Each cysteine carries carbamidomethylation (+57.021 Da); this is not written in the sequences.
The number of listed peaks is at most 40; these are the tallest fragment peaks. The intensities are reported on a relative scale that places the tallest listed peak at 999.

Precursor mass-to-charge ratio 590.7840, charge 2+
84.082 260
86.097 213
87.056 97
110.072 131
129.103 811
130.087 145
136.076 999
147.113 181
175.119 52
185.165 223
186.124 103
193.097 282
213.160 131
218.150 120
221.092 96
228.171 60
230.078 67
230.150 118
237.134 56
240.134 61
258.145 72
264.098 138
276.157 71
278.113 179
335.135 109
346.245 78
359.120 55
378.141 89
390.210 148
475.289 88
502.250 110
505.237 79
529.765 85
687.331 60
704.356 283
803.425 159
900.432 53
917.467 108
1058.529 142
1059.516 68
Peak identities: [(147.113, "y1 +K"), (218.150, "y2 +A"), (346.245, "y3 +K"), (475.289, "y4 +E"), (704.356, "y6 +ND"), (803.425, "y7 +V"), (917.467, "y8 +N"), (264.098, "b2 +(+43.01)-GY"), (378.141, "b3 +N"), (129.103, "y1-18"), (130.087, "y1-17"), (687.331, "y6-17"), (359.120, "int(NDE)"), (84.082, "K-17 immonium"), (87.056, "N immonium"), (136.076, "Y immonium")]
Call: (+43.01)-GYNVNDEKAK
Assignment confidence: 99%
Molecular formula: C49H77N15O19
Calculated mass: 1179.5520 Da
Precursor error: +1.2 ppm
Explained intensity: 58%
From protein: Brain acid soluble protein 1 (BASP1, P80723)
Protein positions: 11-20

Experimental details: Species of origin: Homo sapiens. The sample: material: lung tissue; clinical group: lung squamous cell carcinoma tumor; method: label-free LC-MS/MS, Q Exactive, basic reversed-phase fractionation; fraction: bRPLC fraction 07. The protease here was trypsin. Fragmentation type: HCD.